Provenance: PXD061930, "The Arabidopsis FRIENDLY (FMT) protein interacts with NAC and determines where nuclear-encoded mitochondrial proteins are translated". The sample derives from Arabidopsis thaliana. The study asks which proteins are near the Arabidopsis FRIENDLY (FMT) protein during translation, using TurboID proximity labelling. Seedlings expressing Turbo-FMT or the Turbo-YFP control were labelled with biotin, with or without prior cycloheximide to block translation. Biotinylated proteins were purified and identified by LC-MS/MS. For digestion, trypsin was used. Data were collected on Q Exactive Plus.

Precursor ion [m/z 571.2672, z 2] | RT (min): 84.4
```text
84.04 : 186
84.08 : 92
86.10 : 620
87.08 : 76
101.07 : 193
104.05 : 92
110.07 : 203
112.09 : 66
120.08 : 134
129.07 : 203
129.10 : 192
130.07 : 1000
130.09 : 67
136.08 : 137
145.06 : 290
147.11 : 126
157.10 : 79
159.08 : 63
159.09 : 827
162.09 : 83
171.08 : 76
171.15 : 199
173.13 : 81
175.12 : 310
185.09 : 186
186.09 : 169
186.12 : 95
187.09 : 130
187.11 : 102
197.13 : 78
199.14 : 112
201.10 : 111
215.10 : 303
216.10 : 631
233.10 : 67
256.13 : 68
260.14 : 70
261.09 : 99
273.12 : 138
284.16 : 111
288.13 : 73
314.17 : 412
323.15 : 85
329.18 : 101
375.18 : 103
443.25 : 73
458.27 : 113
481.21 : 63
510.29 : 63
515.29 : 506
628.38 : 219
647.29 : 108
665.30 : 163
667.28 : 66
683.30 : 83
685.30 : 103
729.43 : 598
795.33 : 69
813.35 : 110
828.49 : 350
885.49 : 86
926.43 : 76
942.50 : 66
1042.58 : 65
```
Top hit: TNIQEYW(diox)R [probable, 85%]
Elemental formula: C50H72N14O17
Explained intensity: 31%
Bonds covered: 4 of 7
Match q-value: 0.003
Observed mass: 1140.520 Da
Assignments: 159.09: imm(W); 216.10: b2; 86.10: imm(L/I); 175.12: y1; 101.07: imm(Q); 84.04: imm(E-H2O); 136.08: imm(Y); 813.35: y5; 685.30: y4; 375.18: y2-H2O; 329.18: b3; 926.43: y6; 795.33: y5-H2O; 667.28: y4-H2O; 112.09: imm(R-NH3)